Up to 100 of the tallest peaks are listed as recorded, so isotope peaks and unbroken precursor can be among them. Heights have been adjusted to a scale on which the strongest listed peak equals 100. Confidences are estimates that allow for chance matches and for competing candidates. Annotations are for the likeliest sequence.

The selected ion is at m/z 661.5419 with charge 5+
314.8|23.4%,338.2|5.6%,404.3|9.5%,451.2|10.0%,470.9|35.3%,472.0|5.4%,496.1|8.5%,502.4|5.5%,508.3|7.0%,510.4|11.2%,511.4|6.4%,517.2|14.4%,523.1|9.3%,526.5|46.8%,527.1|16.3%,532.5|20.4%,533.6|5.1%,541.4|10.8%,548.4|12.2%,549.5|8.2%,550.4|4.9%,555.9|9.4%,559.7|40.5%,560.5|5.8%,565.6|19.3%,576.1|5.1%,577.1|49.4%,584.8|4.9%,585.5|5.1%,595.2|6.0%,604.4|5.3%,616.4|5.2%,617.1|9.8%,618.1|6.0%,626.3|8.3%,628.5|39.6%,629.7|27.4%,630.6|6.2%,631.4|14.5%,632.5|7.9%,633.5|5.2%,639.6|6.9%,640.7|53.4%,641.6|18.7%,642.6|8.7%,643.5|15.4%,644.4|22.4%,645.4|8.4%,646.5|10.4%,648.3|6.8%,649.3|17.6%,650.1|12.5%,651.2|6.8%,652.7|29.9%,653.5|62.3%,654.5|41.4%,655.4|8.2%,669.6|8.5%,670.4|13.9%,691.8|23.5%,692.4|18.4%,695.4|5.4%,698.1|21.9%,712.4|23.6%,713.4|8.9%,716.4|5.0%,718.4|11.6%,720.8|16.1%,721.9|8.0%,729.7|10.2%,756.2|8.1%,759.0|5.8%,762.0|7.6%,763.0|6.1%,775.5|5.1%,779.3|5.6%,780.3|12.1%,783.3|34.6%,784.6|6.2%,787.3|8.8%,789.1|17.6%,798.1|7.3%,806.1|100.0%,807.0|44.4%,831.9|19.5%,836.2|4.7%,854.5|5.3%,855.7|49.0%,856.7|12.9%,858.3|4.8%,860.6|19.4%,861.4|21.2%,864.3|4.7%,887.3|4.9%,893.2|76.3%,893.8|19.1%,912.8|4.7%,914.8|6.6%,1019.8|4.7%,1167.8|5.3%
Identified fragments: {"508.3": "y4", "577.1": "y7 2+ +PDK[TMTpro]", "698.1": "y9 2+ +LE", "806.1": "y11 2+ +SE", "855.7": "y12 2+ +V", "860.6": "y20 3+", "893.2": "y21 3+ +P", "404.3": "b1 +[TMTpro]-V", "541.4": "b2 +H", "628.5": "b3 +S", "314.8": "b3 2+", "649.3": "b10 2+", "532.5": "b12 3+ +C[Carbamidomethyl]H", "470.9": "b7 2+ or y5 2+"}
Possible sequences:
- [TMTpro]-VHSPSGAVEEC[Carbamidomethyl]HVSELEPDK[TMTpro]YAVR (prob. 0.98)
Mods: a TMTpro tag on the N-terminus, carbamidomethylation on C11 and a TMTpro tag on K20
Chemical formula: C131[13C]14H229N35[15N]4O46S
Monoisotopic mass: 3302.6851 Da
Source protein: Filamin-B (FLNB, O75369)
Residues: 2323-2346
Protein's organism: Homo sapiens
Measured neutral mass: 3302.673 Da

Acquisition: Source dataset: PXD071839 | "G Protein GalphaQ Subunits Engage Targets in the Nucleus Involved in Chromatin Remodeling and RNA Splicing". Sampled organism(s): Homo sapiens. Experimental condition: strain: HEK293A; material: cells; extract: streptavidin pulldown of biotinylated proteins; multiplexed conditions: Galphaq(Q209L)-TurboID, Galphaq(wild type)-TurboID, TurboID-CaaX control. Proteolysis was carried out with trypsin. Peptides were fragmented with CID and the spectra were recorded on Orbitrap Fusion. Fragment masses are of low resolution, good to about 0.5 m/z.